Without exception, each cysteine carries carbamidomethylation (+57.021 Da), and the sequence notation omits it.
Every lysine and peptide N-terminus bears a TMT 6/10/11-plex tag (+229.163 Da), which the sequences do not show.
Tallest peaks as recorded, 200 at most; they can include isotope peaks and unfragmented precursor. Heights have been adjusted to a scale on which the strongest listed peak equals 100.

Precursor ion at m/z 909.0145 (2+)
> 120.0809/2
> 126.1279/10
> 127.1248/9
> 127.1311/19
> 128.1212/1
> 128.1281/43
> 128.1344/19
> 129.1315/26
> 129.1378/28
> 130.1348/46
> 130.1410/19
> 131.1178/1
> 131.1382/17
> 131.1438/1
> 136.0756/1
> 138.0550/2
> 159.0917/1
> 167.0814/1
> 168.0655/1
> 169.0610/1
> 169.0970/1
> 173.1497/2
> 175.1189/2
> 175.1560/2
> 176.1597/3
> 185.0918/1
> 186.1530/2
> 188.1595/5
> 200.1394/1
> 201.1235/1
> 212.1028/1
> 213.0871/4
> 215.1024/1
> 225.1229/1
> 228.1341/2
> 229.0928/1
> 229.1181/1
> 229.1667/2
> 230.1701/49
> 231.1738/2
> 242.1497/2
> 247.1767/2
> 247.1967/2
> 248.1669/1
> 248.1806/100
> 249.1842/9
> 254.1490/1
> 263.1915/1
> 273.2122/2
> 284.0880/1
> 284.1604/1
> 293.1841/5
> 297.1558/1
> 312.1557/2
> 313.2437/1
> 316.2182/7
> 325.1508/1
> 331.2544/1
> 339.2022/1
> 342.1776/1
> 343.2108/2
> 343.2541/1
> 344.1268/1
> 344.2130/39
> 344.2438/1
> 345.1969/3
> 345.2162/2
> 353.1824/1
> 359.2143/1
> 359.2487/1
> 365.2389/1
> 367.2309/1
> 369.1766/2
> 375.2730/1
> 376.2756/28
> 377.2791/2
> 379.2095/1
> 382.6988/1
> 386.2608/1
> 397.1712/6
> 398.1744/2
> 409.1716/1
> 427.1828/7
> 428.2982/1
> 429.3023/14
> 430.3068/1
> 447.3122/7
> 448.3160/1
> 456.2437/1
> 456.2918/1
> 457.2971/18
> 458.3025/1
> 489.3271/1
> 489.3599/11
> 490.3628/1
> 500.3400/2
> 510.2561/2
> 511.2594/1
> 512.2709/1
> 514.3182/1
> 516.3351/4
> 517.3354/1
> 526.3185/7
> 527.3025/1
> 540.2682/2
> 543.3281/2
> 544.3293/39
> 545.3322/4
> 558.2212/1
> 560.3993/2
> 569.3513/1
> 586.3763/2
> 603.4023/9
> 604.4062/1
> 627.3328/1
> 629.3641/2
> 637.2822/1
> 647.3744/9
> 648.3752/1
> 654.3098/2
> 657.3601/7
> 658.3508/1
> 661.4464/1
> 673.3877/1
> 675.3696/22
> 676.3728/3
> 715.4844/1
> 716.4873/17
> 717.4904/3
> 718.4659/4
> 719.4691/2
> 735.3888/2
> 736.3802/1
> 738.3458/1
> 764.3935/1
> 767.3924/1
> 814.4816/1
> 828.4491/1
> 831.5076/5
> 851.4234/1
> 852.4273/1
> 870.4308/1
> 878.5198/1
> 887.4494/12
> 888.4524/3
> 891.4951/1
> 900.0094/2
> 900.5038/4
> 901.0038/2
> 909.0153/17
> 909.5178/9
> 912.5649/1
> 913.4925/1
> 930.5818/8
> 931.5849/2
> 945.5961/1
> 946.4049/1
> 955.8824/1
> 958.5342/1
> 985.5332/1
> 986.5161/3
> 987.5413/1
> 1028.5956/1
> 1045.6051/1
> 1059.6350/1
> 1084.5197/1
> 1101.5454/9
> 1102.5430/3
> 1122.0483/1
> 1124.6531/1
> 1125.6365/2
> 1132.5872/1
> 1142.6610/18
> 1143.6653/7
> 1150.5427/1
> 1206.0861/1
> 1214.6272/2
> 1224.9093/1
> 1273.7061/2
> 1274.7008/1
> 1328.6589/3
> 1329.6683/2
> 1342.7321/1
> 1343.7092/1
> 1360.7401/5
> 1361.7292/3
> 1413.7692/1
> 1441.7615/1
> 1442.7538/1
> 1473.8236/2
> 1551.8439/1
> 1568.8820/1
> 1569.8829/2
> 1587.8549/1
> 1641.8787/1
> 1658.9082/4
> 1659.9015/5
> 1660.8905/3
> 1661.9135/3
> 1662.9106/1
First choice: NISMPDVDLNLK
Estimated confidence: 0.99
Mods: only the fixed ones
Formula: C74[13C]8H139N17[15N]2O24S
Cleavages seen: 11 of 11
Protein: Neuroblast differentiation-associated protein AHNAK (AHNAK, Q09666)
Protein's organism: Homo sapiens
Precursor neutral mass: 1816.014 Da
Termini: one end was not made by the enzyme
Order taken from the database: none
What each peak is:
| m/z | ion |
|---|---|
| 376.2756 | y(1) |
| 489.3599 | y(2) |
| 603.4023 | y(3) |
| 716.4873 | y(4) |
| 831.5076 | y(5) |
| 930.5818 | y(6) |
| 1045.6051 | y(7) |
| 1142.6610 | y(8) |
| 1273.7061 | y(9) |
| 1360.7401 | y(10) |
| 1473.8236 | y(11) |
| 344.2130 | b(1) |
| 457.2971 | b(2) |
| 544.3293 | b(3) |
| 675.3696 | b(4) |
| 887.4494 | b(6) |
| 986.5161 | b(7) |
| 1101.5454 | b(8) |
| 1214.6272 | b(9) |
| 1441.7615 | b(11) |
| 359.2487 | y(1)-NH3 |
| 586.3763 | y(3)-NH3 |
| 814.4816 | y(5)-NH3 |
| 912.5649 | y(6)-H2O |
| 1124.6531 | y(8)-H2O |
| 1125.6365 | y(8)-NH3 |
| 1342.7321 | y(10)-H2O |
| 1343.7092 | y(10)-NH3 |
| 526.3185 | b(3)-H2O |
| 527.3025 | b(3)-NH3 |
| 657.3601 | b(4)-H2O |
| 870.4308 | b(6)-NH3 |
| 1084.5197 | b(8)-NH3 |
| 316.2182 | a(1) |
| 429.3023 | a(2) |
| 516.3351 | a(3) |
| 647.3744 | a(4) |
| 1413.7692 | a(11) |
| 900.0094 | parent-H2O++ |
| 900.5038 | parent-NH3++ |
| 909.0153 | parent++ |
| 185.0918 | PD-CO internal |
| 200.1394 | LN-CO internal |
| 201.1235 | IS internal |
| 213.0871 | PD internal |
| 215.1024 | DV internal |
| 228.1341 | LN internal |
| 229.1181 | DL internal |
| 312.1557 | PDV internal |
| 344.1268 | MPD internal |
| 427.1828 | PDVD internal |
| 456.2437 | DLNL internal |
| 540.2682 | PDVDL internal |
| 654.3098 | PDVDLN internal |
| 230.1701 | tag ion |
| 126.1279 | tag reporter |
| 127.1248 | tag reporter |
| 127.1311 | tag reporter |
| 128.1212 | tag reporter |
| 128.1281 | tag reporter |
| 128.1344 | tag reporter |
| 129.1315 | tag reporter |
| 129.1378 | tag reporter |
| 130.1348 | tag reporter |
| 130.1410 | tag reporter |
| 131.1382 | tag reporter |
| 131.1438 | tag reporter |
| 231.1738 | tag ion M+1 |
| 345.2162 | b(1) M+1 |
| 377.2791 | y(1) M+1 |
| 430.3068 | a(2) M+1 |
| 458.3025 | b(2) M+1 |
| 490.3628 | y(2) M+1 |
| 517.3354 | a(3) M+1 |
| 545.3322 | b(3) M+1 |
| 604.4062 | y(3) M+1 |
| 648.3752 | a(4) M+1 |
| 676.3728 | b(4) M+1 |
| 717.4904 | y(4) M+1 |
| 888.4524 | b(6) M+1 |
| 901.0038 | parent-NH3++ M+1 |
| 909.5178 | parent++ M+1 |
| 931.5849 | y(6) M+1 |
| 1102.5430 | b(8) M+1 |
| 1143.6653 | y(8) M+1 |
| 1274.7008 | y(9) M+1 |
| 1442.7538 | b(11) M+1 |

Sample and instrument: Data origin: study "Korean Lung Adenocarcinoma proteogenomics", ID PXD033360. Source organism: Homo sapiens. Conditions of this sample: material: lung tissue; clinical group: never-smoker lung adenocarcinoma without EGFR or ALK alteration; extract: tryptic peptides, high-pH reversed-phase fraction, global proteome; fraction: 2. The proteins were cleaved with trypsin. Instrument = Q Exactive; fragmentation = HCD.